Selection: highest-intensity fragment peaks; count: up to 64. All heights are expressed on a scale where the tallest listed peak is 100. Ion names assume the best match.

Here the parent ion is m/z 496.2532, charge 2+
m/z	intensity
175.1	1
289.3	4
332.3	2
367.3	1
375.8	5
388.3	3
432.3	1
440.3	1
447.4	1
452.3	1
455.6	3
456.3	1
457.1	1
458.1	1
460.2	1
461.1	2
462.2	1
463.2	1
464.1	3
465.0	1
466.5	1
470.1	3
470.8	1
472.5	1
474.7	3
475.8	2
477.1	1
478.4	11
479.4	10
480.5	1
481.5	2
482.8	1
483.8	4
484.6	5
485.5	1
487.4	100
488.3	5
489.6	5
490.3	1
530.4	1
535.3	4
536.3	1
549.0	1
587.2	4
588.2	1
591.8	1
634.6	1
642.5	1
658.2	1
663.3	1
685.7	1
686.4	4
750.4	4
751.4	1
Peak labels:
289.3 y2
375.8 y6++
388.3 y3
487.4 prec-H2O++
535.3 y4
536.3 y4 M+1
587.2 b5-NH3
588.2 b5-NH3 M+1
686.4 b6-NH3
750.4 y6
751.4 y6 M+1
Call: QLSQM[+15.9949]VNR
P(correct): 99%
Other contenders: none in contention
Theoretical neutral mass: 990.4917 Da
Error: +0.2 ppm
Bonds covered: 4 of 7
Neutral mass: 990.492 Da

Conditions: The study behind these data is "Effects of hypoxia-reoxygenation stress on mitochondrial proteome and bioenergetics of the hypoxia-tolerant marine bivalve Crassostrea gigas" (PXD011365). The biological source of the sample is Magallana gigas. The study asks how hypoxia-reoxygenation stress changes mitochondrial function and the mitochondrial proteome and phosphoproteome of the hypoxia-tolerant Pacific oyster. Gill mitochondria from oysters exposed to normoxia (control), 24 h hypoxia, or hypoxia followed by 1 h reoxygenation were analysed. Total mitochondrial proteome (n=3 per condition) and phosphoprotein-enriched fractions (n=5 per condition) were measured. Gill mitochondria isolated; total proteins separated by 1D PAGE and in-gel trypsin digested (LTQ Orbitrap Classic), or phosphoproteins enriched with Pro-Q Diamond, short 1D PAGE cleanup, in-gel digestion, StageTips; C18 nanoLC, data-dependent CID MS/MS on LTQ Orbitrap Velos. Sample conditions: material: gill mitochondria; extract: phosphoprotein-enriched mitochondrial proteins. Digestion: trypsin. Fragments were measured at unit resolution, so match them within 0.5 m/z.